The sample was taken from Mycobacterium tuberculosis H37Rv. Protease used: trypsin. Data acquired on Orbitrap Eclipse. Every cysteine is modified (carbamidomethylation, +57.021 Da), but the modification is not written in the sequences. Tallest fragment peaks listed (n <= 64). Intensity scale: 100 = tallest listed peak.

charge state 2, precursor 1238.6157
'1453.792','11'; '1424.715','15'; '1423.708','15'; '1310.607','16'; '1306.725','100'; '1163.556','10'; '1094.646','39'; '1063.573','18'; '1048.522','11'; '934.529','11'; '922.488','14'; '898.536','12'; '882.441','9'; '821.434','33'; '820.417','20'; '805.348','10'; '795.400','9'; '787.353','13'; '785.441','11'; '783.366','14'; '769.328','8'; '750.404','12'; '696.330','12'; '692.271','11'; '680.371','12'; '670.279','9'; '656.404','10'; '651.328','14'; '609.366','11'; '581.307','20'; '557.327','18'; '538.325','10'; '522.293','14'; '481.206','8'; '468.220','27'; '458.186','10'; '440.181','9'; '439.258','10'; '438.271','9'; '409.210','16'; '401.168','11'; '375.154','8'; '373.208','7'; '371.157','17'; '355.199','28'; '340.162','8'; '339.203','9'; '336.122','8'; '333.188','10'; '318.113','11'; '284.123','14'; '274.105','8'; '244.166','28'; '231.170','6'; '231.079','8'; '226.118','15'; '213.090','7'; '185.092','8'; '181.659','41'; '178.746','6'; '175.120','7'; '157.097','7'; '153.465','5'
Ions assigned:
m/z 820.417: y8
m/z 1310.607: y12
m/z 1424.715: y13 M+1
m/z 1423.708: y13
m/z 922.488: y17-NH3^2
m/z 1048.522: y10
m/z 1163.556: y11
m/z 333.188: y3
m/z 175.120: y1
Putative IDs:
1) ASSPGESPQLVIFDLDGTLTDSAR	90%
Mods: none | Elemental formula: C106H170N28O40 | Monoisotopic mass: 2475.2129 Da | Precursor error: +1.6 ppm | Explained intensity: 13% | Bonds covered: 7 of 23 | Source protein: Tyrosine-protein kinase PtkA (ptkA, P9WPI9) | Residues: 72-95 | Species: Mycobacterium tuberculosis | Observed mass: 2475.217 Da